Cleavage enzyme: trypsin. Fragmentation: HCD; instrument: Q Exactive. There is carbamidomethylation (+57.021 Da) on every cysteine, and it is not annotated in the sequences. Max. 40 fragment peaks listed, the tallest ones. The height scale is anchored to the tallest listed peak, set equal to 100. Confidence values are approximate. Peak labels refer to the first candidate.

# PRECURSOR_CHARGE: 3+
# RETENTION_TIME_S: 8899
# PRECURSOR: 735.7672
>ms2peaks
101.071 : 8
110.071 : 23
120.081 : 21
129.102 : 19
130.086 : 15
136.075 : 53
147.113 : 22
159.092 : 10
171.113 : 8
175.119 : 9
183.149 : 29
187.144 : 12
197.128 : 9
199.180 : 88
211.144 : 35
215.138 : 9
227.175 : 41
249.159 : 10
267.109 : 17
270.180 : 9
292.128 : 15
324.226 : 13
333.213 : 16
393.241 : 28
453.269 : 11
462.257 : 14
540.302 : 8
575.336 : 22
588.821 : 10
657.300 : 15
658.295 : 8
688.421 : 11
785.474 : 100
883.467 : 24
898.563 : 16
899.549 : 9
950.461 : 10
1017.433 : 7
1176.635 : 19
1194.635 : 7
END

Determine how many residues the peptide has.
The peptide is 19 residues long.

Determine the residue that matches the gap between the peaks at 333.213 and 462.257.
Gap 129.044: glutamate (E), residue mass 129.043.

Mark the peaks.
immonium Q = 101.071 | immonium H = 110.071 | y1-H2O = 129.102 | y1-NH3 = 130.086 | immonium Y = 136.075 | y1 = 147.113 | int(PL-CO) = 183.149 | int(LT-CO) = 187.144 | int(LT-H2O) = 197.128 | a2 = 199.180 | int(PL) = 211.144 | int(LT) = 215.138 | b2 = 227.175 | int(HE) = 267.109 | int(YQ) = 292.128 | int(ILP) = 324.226 | y3 = 333.213 | y7²⁺ = 393.241 | int(PLLE) = 453.269 | y4 = 462.257 | int(PLLES) = 540.302 | y5 = 575.336 | b10-H2O²⁺ = 588.821 | y6 = 688.421 | y7 = 785.474 | b7 = 883.467 | y8 = 898.563 | b10-H2O = 1176.635 | b10 = 1194.635

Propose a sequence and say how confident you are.
IIYQVHEPLTILPLLESVK
Reliability: 99%
Competing matches: none in contention

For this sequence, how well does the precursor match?
The calculated m/z equals 735.7680; accordingly, the error equals -1.0 ppm.